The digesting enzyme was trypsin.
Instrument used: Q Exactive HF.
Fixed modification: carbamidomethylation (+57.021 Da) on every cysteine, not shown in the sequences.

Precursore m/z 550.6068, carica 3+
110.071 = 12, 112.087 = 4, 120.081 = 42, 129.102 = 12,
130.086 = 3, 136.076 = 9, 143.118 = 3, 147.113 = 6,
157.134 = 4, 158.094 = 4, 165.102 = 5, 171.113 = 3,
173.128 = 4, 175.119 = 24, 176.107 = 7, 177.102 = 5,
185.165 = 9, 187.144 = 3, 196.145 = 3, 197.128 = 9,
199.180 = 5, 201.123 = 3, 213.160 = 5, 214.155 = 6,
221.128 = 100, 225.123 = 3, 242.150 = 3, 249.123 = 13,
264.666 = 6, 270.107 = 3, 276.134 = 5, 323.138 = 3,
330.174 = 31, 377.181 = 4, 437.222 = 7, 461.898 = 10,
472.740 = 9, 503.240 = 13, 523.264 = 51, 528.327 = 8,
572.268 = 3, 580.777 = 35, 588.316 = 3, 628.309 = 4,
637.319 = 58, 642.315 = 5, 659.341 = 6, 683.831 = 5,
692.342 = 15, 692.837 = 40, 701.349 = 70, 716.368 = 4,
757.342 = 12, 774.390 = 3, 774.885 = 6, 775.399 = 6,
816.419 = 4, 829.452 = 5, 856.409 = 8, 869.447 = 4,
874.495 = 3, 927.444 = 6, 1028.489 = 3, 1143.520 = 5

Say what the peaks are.
175.119 y(1) +R | 503.240 y(4) +PCA | 659.341 y(5) +R | 330.174 y(5)²⁺ | 437.222 y(7)²⁺ +VD | 472.740 y(8)²⁺ +A | 523.264 y(9)²⁺ +T | 580.777 y(10)²⁺ +D | 637.319 y(11)²⁺ +L | 701.349 y(12)²⁺ +Q | 774.885 y(13)²⁺ +F | 249.123 b(2) +TF | 377.181 b(3) +Q | 158.094 y(1)-NH3 | 642.315 y(5)-NH3 | 757.342 y(6)-NH3 | 856.409 y(7)-NH3 | 927.444 y(8)-NH3 | 1028.489 y(9)-NH3 | 1143.520 y(10)-NH3 | 572.268 y(10)-NH3²⁺ | 628.309 y(11)-H2O²⁺ | 692.342 y(12)-H2O²⁺ | 692.837 y(12)-NH3²⁺ | 221.128 a(2) | 143.118 internal AV-CO | 171.113 internal AV | 214.155 internal QL-CO | 242.150 internal QL | 276.134 internal FQ | 112.087 immonium R-NH3 | 120.081 immonium F

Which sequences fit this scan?
TFQLDTAVDRPCAR
Confidence: 99%

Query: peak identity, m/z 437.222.
Peak m/z 437.222 -> y(7)²⁺: the last 7 residues (VDRPCAR), charge 2+.

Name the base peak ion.
The ion a(2) accounts for m/z 221.128: the first 2 residues (TF), charge 1+, minus CO.